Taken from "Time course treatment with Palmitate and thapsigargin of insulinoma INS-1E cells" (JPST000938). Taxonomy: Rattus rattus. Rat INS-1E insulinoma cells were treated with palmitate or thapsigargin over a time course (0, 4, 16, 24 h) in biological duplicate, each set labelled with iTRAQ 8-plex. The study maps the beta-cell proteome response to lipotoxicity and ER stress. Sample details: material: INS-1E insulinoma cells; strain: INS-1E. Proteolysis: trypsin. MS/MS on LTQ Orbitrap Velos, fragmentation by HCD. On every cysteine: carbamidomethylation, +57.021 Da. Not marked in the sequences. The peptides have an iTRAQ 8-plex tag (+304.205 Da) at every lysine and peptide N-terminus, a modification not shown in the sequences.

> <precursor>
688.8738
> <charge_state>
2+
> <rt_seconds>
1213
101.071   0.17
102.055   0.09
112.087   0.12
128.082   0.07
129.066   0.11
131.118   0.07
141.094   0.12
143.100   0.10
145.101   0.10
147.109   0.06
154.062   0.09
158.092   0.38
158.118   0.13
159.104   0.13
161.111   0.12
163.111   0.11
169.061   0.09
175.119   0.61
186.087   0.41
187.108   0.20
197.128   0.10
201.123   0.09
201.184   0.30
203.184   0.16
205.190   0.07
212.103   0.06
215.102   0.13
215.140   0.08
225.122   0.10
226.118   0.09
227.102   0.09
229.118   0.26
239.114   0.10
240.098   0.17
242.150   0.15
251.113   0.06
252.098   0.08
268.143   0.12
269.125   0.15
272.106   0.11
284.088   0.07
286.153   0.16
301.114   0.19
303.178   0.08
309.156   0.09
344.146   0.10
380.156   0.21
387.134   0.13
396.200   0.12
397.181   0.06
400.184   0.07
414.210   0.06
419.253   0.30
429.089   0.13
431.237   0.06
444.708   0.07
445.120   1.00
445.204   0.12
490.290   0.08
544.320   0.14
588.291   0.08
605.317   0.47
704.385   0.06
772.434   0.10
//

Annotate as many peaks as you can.
y_1 +R 175.119; y_2 +Q 303.178; y_3 +Q 431.237; y_4 +L 544.320; y_6 +VE 772.434; b_1 +N 419.253; b_2 +A 490.290; b_3 +D 605.317; b_4 +V 704.385; y_1-NH3 158.092; y_2-NH3 286.153; y_3-NH3 414.210; b_3-NH3 588.291; DVE internal 344.146; imm. Q 101.071; imm. E 102.055; imm. R-NH3 112.087

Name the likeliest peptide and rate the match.
NADVELQQR (confidence 99%)

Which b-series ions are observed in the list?
b1, b2, b3 and b4.

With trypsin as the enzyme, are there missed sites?
Zero missed sites.